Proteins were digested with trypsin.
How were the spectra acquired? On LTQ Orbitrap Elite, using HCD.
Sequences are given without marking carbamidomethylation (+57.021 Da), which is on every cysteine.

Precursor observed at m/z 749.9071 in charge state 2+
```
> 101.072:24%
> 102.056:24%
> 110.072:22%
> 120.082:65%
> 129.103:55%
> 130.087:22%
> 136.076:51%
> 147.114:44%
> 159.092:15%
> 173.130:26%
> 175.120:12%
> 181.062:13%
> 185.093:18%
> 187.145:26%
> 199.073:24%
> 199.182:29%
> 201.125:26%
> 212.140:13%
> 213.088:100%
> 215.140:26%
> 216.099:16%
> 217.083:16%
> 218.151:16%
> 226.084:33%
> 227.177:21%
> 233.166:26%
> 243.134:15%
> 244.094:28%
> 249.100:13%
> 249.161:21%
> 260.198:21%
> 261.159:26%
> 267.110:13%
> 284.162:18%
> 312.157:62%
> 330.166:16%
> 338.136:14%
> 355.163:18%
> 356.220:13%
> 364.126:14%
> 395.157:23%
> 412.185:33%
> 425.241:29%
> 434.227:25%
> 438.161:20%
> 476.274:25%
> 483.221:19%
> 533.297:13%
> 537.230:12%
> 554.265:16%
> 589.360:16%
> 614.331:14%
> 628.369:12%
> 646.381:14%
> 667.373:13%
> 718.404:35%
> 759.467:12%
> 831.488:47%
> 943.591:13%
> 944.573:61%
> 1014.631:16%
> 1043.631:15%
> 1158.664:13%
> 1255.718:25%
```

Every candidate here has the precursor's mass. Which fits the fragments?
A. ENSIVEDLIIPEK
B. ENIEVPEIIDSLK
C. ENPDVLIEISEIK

C, i.e. ENPDVLIEISEIK.

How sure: 0.99
What each peak is: 102.06: a_1+, 129.10: y_1-H2O+, 130.09: y_1-NH3+, 147.11: y_1+, 216.10: a_2+, 226.08: b_2-H2O+, 244.09: b_2+, 260.20: y_2+, 312.16: internal-PDV, 330.17: internal-EIS, 356.22: internal-LIE, 425.24: internal-PDVL, 438.16: b_4-H2O+, 476.27: y_4+, 537.23: b_5-H2O+, 589.36: y_5+, 628.37: y_11++, 667.37: internal-PDVLIE, 718.40: y_6+, 831.49: y_7+, 944.57: y_8+, 1043.63: y_9+, 1158.66: y_10+, 1255.72: y_11+